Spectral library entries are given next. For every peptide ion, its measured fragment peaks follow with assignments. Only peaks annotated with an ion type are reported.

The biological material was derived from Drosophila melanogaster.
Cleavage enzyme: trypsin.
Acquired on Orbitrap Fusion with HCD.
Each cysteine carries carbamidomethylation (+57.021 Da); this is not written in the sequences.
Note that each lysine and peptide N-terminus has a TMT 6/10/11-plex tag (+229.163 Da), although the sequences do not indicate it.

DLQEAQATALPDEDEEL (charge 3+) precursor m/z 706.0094
132.102	294 "y1",
230.170	443 "cleaved tag",
243.134	303 "y2-H2O",
342.130	277 "int PDE",
345.196	140 "b1",
457.156	577 "int PDED",
458.280	345 "b2",
558.345	134 "a3",
586.199	113 "int PDEDE",
586.339	466 "b3",
715.381	999 "b4",
786.419	691 "b5",
914.478	315 "b6",
985.514	157 "b7",
1086.562	150 "b8",
1139.587	117 "b9-H2O"
Match confidence: almost certain

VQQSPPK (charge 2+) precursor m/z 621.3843
230.169	999 "cleaved tag",
301.244	403 "a1",
329.238	282 "b1",
376.276	419 "y1",
457.297	411 "b2",
473.328	287 "y2",
570.381	849 "y3",
585.355	231 "b3",
612.871	185 "parent-NH3^2",
657.414	471 "y4",
672.387	458 "b4",
913.529	227 "y6"
Match confidence: almost certain

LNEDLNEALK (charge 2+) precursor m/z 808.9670
230.170	999 "cleaved tag",
244.092	57 "int NE",
315.130	29 "int NEA",
315.259	210 "a1",
343.254	256 "b1",
359.119	33 "int NED",
376.275	419 "y1",
429.303	28 "a2",
457.297	142 "b2",
472.203	22 "int NEDL",
489.359	208 "y2",
558.344	98 "a3",
560.396	260 "y3",
586.339	133 "b3",
671.431	31 "y4-H2O",
684.339	19 "b4-NH3",
689.439	130 "y4",
701.366	685 "b4",
786.456	72 "y5-NH3",
799.961	64 "parent-H2O^2",
800.453	124 "parent-NH3^2",
803.482	156 "y5",
814.450	187 "b5",
900.497	43 "a6",
916.565	238 "y6",
928.493	199 "b6",
1029.540	98 "a7",
1031.592	104 "y7",
1040.511	21 "b7-NH3",
1057.536	338 "b7",
1100.576	50 "a8",
1111.546	29 "b8-NH3",
1128.572	259 "b8",
1160.633	67 "y8",
1213.659	22 "a9",
1241.656	132 "b9",
1257.649	36 "y9-NH3",
1274.677	137 "y9"
Match confidence: almost certain

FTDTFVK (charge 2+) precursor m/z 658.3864
120.081	72 "imm(F)",
221.128	27 "int TF-CO",
230.170	999 "cleaved tag",
249.123	20 "int TF",
300.119	19 "int TDT-H2O",
318.129	37 "int TDT",
349.243	148 "a1",
376.275	444 "y1",
377.238	187 "b1",
450.290	31 "a2",
465.197	19 "int TDTF",
475.344	221 "y2",
478.286	92 "b2",
575.303	27 "b3-H2O",
593.313	577 "b3",
622.412	147 "y3",
649.378	64 "parent-H2O^2",
666.366	27 "a4",
676.349	37 "b4-H2O",
694.360	241 "b4",
723.460	360 "y4",
813.434	144 "a5",
823.418	48 "b5-H2O",
838.487	87 "y5",
841.429	315 "b5",
912.503	51 "a6",
921.527	21 "y6-H2O",
939.534	186 "y6",
940.496	155 "b6"
Match confidence: almost certain

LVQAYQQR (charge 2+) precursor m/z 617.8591
112.087	91 "imm(R-NH3)",
136.075	624 "imm(Y)",
158.092	181 "y1-NH3",
175.119	608 "y1",
200.102	57 "int QA",
228.134	91 "int VQ",
230.170	999 "cleaved tag",
257.124	55 "int QQ",
286.150	161 "y2-NH3",
292.128	76 "int YQ",
299.171	93 "int VQA",
303.177	70 "y2",
315.259	283 "a1",
343.253	492 "b1",
363.165	62 "int QAY",
414.209	63 "y3-NH3",
414.329	99 "a2",
420.187	39 "int YQQ",
431.233	51 "y3",
442.322	371 "b2",
462.234	41 "int VQAY",
491.224	46 "int QAYQ",
542.387	67 "a3",
570.380	606 "b3",
594.299	95 "y4",
613.423	139 "a4",
641.417	862 "b4",
648.307	44 "y5-NH3",
665.336	177 "y5",
776.369	69 "y6-NH3",
776.485	170 "a5",
793.394	290 "y6",
804.480	397 "b5",
892.462	434 "y7",
904.543	54 "a6",
932.539	150 "b6"
Match confidence: almost certain